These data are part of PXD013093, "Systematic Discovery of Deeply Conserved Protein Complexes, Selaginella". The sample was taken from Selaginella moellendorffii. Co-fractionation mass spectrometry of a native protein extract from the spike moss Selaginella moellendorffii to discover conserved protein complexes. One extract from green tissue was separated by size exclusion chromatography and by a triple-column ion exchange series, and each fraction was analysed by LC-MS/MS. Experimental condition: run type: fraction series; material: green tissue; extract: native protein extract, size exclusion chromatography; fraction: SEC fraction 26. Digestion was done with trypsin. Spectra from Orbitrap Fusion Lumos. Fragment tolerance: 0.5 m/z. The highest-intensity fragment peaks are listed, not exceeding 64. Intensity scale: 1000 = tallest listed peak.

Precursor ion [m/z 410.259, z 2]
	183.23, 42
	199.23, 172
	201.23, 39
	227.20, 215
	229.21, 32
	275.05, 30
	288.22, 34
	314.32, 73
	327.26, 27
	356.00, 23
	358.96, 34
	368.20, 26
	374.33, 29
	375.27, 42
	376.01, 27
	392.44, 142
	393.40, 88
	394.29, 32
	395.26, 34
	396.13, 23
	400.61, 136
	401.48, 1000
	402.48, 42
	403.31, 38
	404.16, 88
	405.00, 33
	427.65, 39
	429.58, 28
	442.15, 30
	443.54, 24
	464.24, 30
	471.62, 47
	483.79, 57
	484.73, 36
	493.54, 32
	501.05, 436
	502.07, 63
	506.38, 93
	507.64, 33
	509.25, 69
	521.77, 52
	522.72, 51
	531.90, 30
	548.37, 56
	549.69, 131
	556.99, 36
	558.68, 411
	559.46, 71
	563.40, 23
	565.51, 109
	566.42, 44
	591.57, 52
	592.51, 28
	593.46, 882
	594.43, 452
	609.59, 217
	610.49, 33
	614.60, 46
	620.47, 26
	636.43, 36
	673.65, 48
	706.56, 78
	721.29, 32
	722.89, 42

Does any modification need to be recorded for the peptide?
No modification to report.

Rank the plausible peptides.
ILSLFAR (good, 90%)

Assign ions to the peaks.
y4 = 506.38 | y5 = 593.46 | y6 = 706.56 | b2 = 227.20 | b3 = 314.32 | y2-NH3 = 229.21 | y3-H2O = 375.27 | a2 = 199.23 | p-H2O++ = 401.48 | y5 13C = 594.43

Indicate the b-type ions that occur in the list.
b2 and b3.

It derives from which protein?
phosphoacetylglucosamine mutase (SELMODRAFT_125464, D8SUW9), residues 287 to 293; the same sequence is also encoded elsewhere (other genes: 7).

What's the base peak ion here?
At m/z 401.48: p-H2O++, corresponding to the whole peptide after loss of water.

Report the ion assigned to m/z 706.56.
The ion y6 gives the peak at m/z 706.56; it corresponds to the last 6 residues (LSLFAR), charge 1+.